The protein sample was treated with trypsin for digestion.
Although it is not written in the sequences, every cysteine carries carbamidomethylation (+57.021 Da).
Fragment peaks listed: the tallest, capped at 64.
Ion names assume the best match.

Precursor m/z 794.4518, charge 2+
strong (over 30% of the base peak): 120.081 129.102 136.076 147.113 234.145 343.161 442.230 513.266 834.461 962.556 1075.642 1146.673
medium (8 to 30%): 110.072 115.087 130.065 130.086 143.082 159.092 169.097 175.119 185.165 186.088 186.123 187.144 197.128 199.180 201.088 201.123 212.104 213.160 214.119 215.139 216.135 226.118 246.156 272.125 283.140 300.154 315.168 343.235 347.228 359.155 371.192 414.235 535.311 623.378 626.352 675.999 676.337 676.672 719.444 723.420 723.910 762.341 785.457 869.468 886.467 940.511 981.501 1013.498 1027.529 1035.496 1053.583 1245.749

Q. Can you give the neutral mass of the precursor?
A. The calculation (m/z − 1.00728) × 2 returns 1586.889 Da.

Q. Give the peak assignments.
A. 147.113 y1 +K, 234.145 y2 +S, 347.228 y3 +I, 535.311 y5 +ST, 719.444 y7 +AI, 834.461 y8 +D, 962.556 y9 +K, 1075.642 y10 +L, 1146.673 y11 +A, 1245.749 y12 +V, 623.378 y12(2+), 723.420 y14(2+) +AE, 143.082 b2 +AA, 214.119 b3 +A, 343.161 b4 +E, 442.230 b5 +V, 513.266 b6 +A, 626.352 b7 +L, 869.468 b9 +KD, 940.511 b10 +A, 1053.583 b11 +I, 129.102 y1-H2O, 130.086 y1-NH3, 216.135 y2-H2O, 115.087 a2, 186.123 a3, 315.168 a4, 414.235 a5, 785.457 precursor-H2O(2+), 187.144 int. TI-CO, 197.128 int. TI-H2O, 201.088 int. AE, 201.123 int. IS, 215.139 int. TI, 272.125 int. AAE, 300.154 int. AEV, 371.192 int. AAEV

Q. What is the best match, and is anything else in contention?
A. AAAEVALKDAISTISK - near certain, 99%

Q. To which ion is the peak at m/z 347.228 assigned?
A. The peak at m/z 347.228 is the ion y3, which here means the last 3 residues (ISK), charge 1+.